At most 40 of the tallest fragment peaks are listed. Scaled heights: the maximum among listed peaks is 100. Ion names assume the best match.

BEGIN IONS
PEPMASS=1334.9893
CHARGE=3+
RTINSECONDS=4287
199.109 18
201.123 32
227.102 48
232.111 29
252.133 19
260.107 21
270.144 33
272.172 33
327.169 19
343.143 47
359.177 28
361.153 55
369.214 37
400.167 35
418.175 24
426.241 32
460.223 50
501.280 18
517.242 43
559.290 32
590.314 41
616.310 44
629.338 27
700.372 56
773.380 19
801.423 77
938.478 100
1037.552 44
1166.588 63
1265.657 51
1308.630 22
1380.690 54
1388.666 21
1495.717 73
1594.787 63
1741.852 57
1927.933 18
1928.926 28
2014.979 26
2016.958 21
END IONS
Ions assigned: y2 +PR 272.172; y4 +TQ 501.280; y5 +Q 629.338; y6 +A 700.372; y7 +T 801.423; y8 +H 938.478; y9 +V 1037.552; y10 +E 1166.588; y11 +V 1265.657; y12 +D 1380.690; y13 +D 1495.717; y14 +V 1594.787; y15 +F 1741.852; y16 +W 1927.933; y17 +S 2014.979; b2 +VT 201.123; b3 +C(+57.02) 361.153; b4 +V 460.223; b5 +V 559.290; b7 +VD 773.380; b12 1388.666; b3-H2O 343.143; int. PE-CO 199.109; int. PE 227.102; int. C(+57.02)V-CO 232.111; int. C(+57.02)V 260.107; int. TQP 327.169; int. C(+57.02)VV 359.177; y16 iso1 1928.926
Candidates:
  VTC(+57.02)VVVDISK(+57.02)DDPEVQFSWFVDDVEVHTAQTQPR (45%)
  VTC(+57.02)VVVDISKD(+57.02)DPEVQFSWFVDDVEVHTAQTQPR (15%)
  VTC(+57.02)VVVDISKDD(+57.02)PEVQFSWFVDDVEVHTAQTQPR (15%)
The doubt is over which residue is modified.

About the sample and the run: Proteins were digested with trypsin. Acquisition details: instrument Q Exactive, fragmentation HCD.